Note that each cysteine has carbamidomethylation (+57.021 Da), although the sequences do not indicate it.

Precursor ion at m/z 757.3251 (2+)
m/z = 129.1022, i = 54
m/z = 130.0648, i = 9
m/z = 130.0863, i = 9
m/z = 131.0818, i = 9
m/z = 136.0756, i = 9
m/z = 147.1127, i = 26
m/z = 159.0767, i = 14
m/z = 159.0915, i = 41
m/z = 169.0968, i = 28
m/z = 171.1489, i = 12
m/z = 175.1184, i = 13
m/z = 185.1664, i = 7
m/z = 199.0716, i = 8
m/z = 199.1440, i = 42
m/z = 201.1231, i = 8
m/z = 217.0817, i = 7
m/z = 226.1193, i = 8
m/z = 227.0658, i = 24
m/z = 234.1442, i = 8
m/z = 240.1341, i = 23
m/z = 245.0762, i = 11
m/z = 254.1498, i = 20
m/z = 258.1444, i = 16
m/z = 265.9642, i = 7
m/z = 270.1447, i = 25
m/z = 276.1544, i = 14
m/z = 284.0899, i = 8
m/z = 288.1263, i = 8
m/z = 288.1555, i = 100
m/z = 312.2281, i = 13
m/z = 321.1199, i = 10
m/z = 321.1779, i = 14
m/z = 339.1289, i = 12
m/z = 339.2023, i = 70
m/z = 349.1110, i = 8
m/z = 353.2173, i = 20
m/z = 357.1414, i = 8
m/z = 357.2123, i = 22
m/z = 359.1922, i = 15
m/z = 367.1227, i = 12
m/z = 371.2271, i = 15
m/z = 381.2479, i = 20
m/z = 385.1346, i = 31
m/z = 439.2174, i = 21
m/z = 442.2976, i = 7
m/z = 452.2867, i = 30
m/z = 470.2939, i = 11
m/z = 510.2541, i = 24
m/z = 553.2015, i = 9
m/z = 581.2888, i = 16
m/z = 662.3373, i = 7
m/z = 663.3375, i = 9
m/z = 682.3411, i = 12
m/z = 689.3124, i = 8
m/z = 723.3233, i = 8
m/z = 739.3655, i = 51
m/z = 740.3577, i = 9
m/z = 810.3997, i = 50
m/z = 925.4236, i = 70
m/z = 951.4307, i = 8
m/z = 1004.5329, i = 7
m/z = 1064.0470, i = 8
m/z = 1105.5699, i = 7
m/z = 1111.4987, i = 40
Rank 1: EDGTWDAGTAAYEK (0.99)
Modified residues: none; Elemental formula: C65H92N16O26; Mass error: -0.8 ppm; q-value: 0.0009; Protein match: Pyruvate:ferredoxin oxidoreductase (nifJ, E6MEU9); Residues the ladder does not order: E1-D2, G3-T4
Peak annotations: 129.1022 = y1-18; 130.0863 = y1-17; 136.0756 = immonium Y; 147.1127 = y1; 159.0915 = immonium W; 217.0817 = a2; 227.0658 = b2-18; 245.0762 = b2; 258.1444 = y2-18; 276.1544 = y2; 284.0899 = b3-18; 385.1346 = b4-18; 439.2174 = y3; 510.2541 = y4; 581.2888 = y5; 682.3411 = y6; 739.3655 = y7; 810.3997 = y8; 925.4236 = y9; 1111.4987 = y10

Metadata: The study covers Anaerostipes caccae and Pseudoramibacter alactolyticus. The sample: material: cells; time: mid-exponential phase. The digesting enzyme was trypsin. Spectra from Q Exactive, fragmentation method HCD.